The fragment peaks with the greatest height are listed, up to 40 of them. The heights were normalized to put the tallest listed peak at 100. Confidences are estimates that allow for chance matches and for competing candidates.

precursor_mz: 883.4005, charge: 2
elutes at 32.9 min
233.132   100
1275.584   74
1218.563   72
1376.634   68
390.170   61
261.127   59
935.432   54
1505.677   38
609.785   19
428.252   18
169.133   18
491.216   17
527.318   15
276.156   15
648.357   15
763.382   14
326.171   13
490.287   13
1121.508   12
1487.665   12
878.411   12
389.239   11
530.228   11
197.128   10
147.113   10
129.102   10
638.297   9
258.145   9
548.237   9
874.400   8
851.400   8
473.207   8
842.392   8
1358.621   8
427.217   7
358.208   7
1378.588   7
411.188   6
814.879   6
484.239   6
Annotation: 147.11 -> y1 +K, 276.16 -> y2 +E, 389.24 -> y3 +I, 490.29 -> y4 +T, 648.36 -> y6 +SA, 763.38 -> y7 +D, 878.41 -> y8 +D, 935.43 -> y9 +G, 1121.51 -> y10 +W, 1218.56 -> y11 +P, 609.79 -> y11^2+, 1275.58 -> y12 +G, 638.30 -> y12^2+, 1376.63 -> y13 +T, 1505.68 -> y14 +E, 261.13 -> b2 +M(+15.99)I, 390.17 -> b3 +E, 491.22 -> b4 +T, 548.24 -> b5 +G, 129.10 -> y1-H2O, 258.15 -> y2-H2O, 1358.62 -> y13-H2O, 1487.67 -> y14-H2O, 197.13 -> b2-CH4SO, 326.17 -> b3-CH4SO, 427.22 -> b4-CH4SO, 473.21 -> b4-H2O, 484.24 -> b5-CH4SO, 530.23 -> b5-H2O, 233.13 -> a2, 851.40 -> parent-CH4SO^2+, 874.40 -> parent-H2O^2+
Match: M(+15.99)IETGPWGDDSATIEK, very strong
Modified residues: oxidation on M1
Theoretical neutral mass: 1764.7876 Da
Precursor mass error: -0.7 ppm
Matched intensity: 90%
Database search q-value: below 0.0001
Measured neutral mass: 1764.786 Da

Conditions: Sample organism: Scophthalmus maximus. Recorded for this sample: material: liver lipid droplets; time: 48 hours post-injection; treatment: PBS injection (control). Peptides were produced with trypsin as the protease. Instrument: Q Exactive HF (fragmentation by HCD).